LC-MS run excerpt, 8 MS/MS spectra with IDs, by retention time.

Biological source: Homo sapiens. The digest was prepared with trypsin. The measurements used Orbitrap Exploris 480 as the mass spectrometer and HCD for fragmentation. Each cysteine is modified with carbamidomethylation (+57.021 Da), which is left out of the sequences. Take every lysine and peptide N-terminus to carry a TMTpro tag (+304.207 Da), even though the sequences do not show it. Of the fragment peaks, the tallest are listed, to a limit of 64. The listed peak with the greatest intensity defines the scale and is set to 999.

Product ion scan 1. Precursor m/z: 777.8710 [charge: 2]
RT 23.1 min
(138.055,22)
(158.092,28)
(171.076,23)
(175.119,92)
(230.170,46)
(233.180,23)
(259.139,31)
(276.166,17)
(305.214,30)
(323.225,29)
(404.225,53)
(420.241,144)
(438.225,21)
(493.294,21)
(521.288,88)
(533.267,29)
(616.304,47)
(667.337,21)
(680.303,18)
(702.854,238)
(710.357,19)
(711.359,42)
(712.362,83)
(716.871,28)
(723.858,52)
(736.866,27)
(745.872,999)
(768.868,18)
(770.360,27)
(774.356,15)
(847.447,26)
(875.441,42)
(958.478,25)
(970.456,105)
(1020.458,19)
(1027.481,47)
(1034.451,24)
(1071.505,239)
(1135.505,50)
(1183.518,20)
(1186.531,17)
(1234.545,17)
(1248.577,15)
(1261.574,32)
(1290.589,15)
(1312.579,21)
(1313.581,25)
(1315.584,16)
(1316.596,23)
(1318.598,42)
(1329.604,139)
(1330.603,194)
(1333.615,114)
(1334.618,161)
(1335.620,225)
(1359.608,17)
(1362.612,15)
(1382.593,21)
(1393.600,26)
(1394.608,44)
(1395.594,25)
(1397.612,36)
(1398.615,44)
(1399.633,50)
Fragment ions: 175.119 y1; 276.166 y2; 404.225 y3; 533.267 y4; 680.303 y5; 1034.451 y8; 1135.505 y9; 420.241 b1; 521.288 b2; 875.441 b5; 158.092 y1-NH3; 259.139 y2-NH3; 616.304 y5-CH4SO; 970.456 y8-CH4SO; 1071.505 y9-CH4SO; 958.478 b6-CH4SO; 1261.574 b8-H2O; 1362.612 b9-H2O; 493.294 a2; 847.447 a5; 745.872 parent-CH4SO^2; 768.868 parent-H2O^2; 305.214 cleaved tag
Sequences that fit:
1. DTPQEM(ox)EQTR: secure
Monoisotopic mass: 1553.7316 Da; Error: -2.7 ppm; Matched intensity: 51%; Backbone bonds with an ion: 7 of 9; Protein: Cullin-2 (CUL2, Q13617)

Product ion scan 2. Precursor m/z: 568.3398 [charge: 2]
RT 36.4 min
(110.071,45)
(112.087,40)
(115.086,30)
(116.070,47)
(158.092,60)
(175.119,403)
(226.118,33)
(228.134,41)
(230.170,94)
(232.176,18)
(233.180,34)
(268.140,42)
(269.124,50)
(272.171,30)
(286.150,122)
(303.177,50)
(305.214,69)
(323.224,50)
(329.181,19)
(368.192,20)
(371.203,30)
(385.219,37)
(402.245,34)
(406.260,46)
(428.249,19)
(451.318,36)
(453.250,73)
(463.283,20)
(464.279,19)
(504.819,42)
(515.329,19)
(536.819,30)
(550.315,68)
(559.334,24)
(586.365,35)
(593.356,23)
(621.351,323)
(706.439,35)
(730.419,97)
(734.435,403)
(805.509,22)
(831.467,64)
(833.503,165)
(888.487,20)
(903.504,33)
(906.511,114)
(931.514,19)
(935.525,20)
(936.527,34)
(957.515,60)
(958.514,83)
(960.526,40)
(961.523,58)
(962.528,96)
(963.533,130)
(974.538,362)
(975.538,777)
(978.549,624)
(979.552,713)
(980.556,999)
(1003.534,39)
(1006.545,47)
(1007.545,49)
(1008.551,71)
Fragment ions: 175.119 y1; 303.177 y2; 402.245 y3; 515.329 y4; 586.365 y5; 730.419 y7; 406.260 b1; 463.283 b2; 550.315 b3; 621.351 b4; 734.435 b5; 833.503 b6; 158.092 y1-NH3; 286.150 y2-NH3; 385.219 y3-NH3; 593.356 a4; 706.439 a5; 805.509 a6; 559.334 parent-H2O^2; 329.181 internal-GSAL; 112.087 imm(R-NH3); 305.214 cleaved tag
Sequences that fit:
1. TGSALVQR: secure
Monoisotopic mass: 1134.6682 Da; Error: -2.7 ppm; Matched intensity: 29%; Backbone bonds with an ion: 7 of 7; Protein: Protein PML (PML, P29590)

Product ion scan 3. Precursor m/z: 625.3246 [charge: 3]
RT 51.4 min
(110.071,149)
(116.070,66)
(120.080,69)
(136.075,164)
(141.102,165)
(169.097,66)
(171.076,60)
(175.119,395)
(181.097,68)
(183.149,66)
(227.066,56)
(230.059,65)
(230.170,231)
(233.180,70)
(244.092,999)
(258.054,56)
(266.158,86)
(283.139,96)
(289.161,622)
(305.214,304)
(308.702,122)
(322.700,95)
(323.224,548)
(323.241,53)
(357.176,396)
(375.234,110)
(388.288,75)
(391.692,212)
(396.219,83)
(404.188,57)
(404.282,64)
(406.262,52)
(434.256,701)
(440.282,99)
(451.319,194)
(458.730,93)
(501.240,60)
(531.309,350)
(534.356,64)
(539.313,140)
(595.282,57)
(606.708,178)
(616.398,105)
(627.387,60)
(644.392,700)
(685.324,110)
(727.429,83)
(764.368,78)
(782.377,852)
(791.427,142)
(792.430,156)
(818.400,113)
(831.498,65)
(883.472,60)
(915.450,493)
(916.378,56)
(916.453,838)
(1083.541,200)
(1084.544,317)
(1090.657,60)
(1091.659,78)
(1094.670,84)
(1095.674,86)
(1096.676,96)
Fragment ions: 175.119 y1; 375.234 y3; 818.400 y7; 915.450 y8; 1083.541 y10; 434.256 b1; 531.309 b2; 644.392 b3; 791.427 b4; 727.429 b4-CH4SO; 406.262 a1; 616.398 a3; 283.139 internal-PGQ; 305.214 cleaved tag
Sequences that fit:
1. EPIM(ox)PAPGQEETVR: secure
Monoisotopic mass: 1872.9576 Da; Error: -3.0 ppm; Matched intensity: 31%; Backbone bonds with an ion: 8 of 13; Protein: Lipoma-preferred partner (LPP, Q93052)

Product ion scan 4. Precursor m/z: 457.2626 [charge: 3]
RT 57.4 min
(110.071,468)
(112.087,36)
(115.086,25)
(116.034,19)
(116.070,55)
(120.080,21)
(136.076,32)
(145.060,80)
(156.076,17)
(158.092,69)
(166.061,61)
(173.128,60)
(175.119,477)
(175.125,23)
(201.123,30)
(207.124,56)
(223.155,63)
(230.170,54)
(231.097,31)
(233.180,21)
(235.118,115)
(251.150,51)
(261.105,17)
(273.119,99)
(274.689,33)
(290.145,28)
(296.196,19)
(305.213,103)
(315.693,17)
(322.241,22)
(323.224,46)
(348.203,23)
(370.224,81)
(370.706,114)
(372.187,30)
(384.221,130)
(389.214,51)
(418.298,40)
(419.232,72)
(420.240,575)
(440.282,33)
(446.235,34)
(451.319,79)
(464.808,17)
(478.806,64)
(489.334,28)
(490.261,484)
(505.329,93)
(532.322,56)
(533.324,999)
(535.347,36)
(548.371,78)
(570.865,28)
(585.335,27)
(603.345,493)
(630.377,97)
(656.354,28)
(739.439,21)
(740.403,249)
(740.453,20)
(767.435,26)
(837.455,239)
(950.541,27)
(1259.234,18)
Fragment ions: 175.119 y1; 290.145 y2; 389.214 y3; 490.261 y4; 603.345 y5; 740.403 y6; 370.706 y6^2; 837.455 y7; 419.232 y7^2; 950.541 y8; 420.240 b1; 533.324 b2; 630.377 b3; 767.435 b4; 384.221 b4^2; 158.092 y1-NH3; 273.119 y2-NH3; 372.187 y3-NH3; 585.335 y5-H2O; 505.329 a2; 739.439 a4; 173.128 internal-TV-CO; 201.123 internal-TV; 207.124 internal-PH-CO; 223.155 internal-HI-CO; 235.118 internal-PH; 251.150 internal-HI; 348.203 internal-LPH; 110.071 imm(H); 112.087 imm(R-NH3); 305.213 cleaved tag
Sequences that fit:
1. DLPHITVDR: secure
Monoisotopic mass: 1368.7686 Da; Error: -1.9 ppm; Matched intensity: 81%; Backbone bonds with an ion: 8 of 8; Protein: Matrilysin (MMP7, P09237)

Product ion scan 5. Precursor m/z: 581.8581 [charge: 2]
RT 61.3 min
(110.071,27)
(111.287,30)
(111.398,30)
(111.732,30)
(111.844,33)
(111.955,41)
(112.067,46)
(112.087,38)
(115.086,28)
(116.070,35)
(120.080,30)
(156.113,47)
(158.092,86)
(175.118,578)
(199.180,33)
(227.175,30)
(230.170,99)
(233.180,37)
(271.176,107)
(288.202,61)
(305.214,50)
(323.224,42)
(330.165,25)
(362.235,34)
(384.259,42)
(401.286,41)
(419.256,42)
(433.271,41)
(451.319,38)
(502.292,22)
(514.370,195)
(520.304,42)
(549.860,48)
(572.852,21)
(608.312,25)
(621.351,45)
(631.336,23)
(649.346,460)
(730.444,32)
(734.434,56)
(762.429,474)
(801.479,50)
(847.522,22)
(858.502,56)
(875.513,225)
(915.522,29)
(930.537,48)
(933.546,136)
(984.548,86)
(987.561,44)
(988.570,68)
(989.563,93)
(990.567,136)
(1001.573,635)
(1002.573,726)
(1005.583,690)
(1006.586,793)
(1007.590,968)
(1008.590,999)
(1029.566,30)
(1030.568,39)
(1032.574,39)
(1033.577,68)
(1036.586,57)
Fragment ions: 175.118 y1; 288.202 y2; 401.286 y3; 514.370 y4; 730.444 y6; 801.479 y7; 362.235 b1; 433.271 b2; 520.304 b3; 649.346 b4; 762.429 b5; 875.513 b6; 158.092 y1-NH3; 271.176 y2-NH3; 384.259 y3-NH3; 502.292 b3-H2O; 631.336 b4-H2O; 621.351 a4; 734.434 a5; 847.522 a6; 572.852 parent-H2O^2; 330.165 internal-SEI; 112.087 imm(R-NH3); 305.214 cleaved tag
Sequences that fit:
1. GASEIILR: secure
Monoisotopic mass: 1161.7042 Da; Error: -2.2 ppm; Matched intensity: 30%; Backbone bonds with an ion: 7 of 7; Protein: Plasma membrane calcium-transporting ATPase 4 (ATP2B4, P23634)

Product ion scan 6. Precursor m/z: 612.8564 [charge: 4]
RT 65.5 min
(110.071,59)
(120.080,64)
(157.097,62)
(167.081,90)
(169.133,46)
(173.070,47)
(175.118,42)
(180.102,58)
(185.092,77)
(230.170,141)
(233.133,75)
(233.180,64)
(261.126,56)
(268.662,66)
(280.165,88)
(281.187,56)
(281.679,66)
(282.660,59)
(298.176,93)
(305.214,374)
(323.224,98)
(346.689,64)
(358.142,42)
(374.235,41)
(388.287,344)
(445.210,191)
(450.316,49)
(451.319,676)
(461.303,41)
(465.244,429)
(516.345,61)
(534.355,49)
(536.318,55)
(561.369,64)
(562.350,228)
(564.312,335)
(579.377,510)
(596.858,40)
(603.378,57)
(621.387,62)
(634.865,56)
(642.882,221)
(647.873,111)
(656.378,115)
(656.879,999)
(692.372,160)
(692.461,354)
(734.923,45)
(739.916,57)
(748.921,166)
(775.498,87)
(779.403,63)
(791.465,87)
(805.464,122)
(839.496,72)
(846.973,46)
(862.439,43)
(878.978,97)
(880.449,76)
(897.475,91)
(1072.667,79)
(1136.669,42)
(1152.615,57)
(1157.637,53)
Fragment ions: 451.319 y1; 579.377 y2; 692.461 y3; 839.496 y4; 1136.669 y7; 465.244 b1; 564.312 b2; 692.372 b3; 779.403 b4; 880.449 b5; 656.879 b6^2; 748.921 b8^2; 805.464 b9^2; 878.978 b10^2; 561.369 y2-H2O; 562.350 y2-NH3; 281.679 y2-NH3^2; 775.498 y4-CH4SO; 1072.667 y7-CH4SO; 862.439 b5-H2O; 647.873 b6-H2O^2; 739.916 b8-H2O^2; 536.318 a2; 596.858 parent-CH4SO^4; 157.097 internal-PS-CO; 167.081 internal-PS-H2O; 185.092 internal-PS; 233.133 internal-LM(ox)-CO; 261.126 internal-LM(ox); 280.165 internal-PSL-H2O; 298.176 internal-PSL; 445.210 internal-PSLM(ox); 516.345 internal-TK-H2O; 534.355 internal-TK; 603.378 internal-STK-H2O; 621.387 internal-STK; 305.214 cleaved tag
Sequences that fit:
1. CVQSTKPSLM(ox)IQK: secure
Monoisotopic mass: 2447.4062 Da; Error: -3.9 ppm; Matched intensity: 74%; Backbone bonds with an ion: 11 of 12; Protein: Apolipoprotein B-100 (APOB, P04114)

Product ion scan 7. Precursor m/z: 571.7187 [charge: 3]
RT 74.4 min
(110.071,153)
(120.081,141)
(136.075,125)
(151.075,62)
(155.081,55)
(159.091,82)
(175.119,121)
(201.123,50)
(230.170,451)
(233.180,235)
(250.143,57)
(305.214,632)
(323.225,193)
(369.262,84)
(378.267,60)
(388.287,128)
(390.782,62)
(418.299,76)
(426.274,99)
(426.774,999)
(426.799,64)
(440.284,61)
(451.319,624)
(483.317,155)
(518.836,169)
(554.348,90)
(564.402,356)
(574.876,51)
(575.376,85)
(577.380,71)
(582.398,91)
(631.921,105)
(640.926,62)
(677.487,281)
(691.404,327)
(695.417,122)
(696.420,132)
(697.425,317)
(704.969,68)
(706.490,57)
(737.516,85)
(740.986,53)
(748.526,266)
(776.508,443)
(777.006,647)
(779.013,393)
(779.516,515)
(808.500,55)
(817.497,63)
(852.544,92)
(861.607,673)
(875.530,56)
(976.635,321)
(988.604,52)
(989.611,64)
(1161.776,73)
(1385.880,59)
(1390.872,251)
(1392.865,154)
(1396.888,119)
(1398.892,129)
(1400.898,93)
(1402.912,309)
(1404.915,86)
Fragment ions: 451.319 y1; 564.402 y2; 677.487 y3; 748.526 y4; 861.607 y5; 976.635 y6; 737.516 b1; 369.262 b1^2; 852.544 b2; 426.774 b2^2; 483.317 b3^2; 518.836 b4^2; 575.376 b5^2; 631.921 b6^2; 305.214 cleaved tag
Sequences that fit:
1. KDIALLK: secure
Monoisotopic mass: 1712.1382 Da; Error: -2.3 ppm; Matched intensity: 40%; Backbone bonds with an ion: 6 of 6

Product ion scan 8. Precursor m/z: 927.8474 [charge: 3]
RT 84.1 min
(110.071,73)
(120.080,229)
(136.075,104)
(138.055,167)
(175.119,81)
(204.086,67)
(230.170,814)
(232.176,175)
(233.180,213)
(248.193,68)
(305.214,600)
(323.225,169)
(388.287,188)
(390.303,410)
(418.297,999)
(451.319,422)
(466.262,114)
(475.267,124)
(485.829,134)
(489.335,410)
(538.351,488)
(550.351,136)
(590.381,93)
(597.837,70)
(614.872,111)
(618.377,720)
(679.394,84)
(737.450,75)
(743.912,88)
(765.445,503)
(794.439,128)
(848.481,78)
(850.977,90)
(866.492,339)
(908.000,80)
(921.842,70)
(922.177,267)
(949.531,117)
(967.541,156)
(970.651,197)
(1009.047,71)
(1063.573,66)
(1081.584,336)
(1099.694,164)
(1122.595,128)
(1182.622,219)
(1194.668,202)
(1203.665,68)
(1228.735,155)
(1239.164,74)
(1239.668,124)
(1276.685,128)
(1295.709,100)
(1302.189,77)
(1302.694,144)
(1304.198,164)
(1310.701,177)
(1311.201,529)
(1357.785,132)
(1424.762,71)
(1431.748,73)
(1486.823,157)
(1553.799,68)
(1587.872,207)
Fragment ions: 451.319 y1; 538.351 y2; 970.651 y3; 485.829 y3^2; 1099.694 y4; 550.351 y4^2; 1228.735 y5; 614.872 y5^2; 1357.785 y6; 679.394 y6^2; 1486.823 y7; 743.912 y7^2; 1587.872 y8; 794.439 y8^2; 850.977 y9^2; 908.000 y10^2; 1009.047 y12^2; 1182.622 y15^2; 418.297 b1; 489.335 b2; 618.377 b3; 765.445 b4; 866.492 b5; 967.541 b6; 1081.584 b7; 1194.668 b8; 1295.709 b9; 1424.762 b10; 1553.799 b11; 1122.595 b14^2; 848.481 b5-H2O; 949.531 b6-H2O; 1063.573 b7-H2O; 390.303 a1; 590.381 a3; 737.450 a4; 921.842 parent-H2O^3; 922.177 parent-NH3^3; 120.080 imm(F); 305.214 cleaved tag
Sequences that fit:
1. IAEFTTNLTEEEEKSK: secure
Monoisotopic mass: 2780.5265 Da; Error: -2.2 ppm; Matched intensity: 70%; Backbone bonds with an ion: 15 of 15; Protein: Myosin-9 (MYH9, P35579)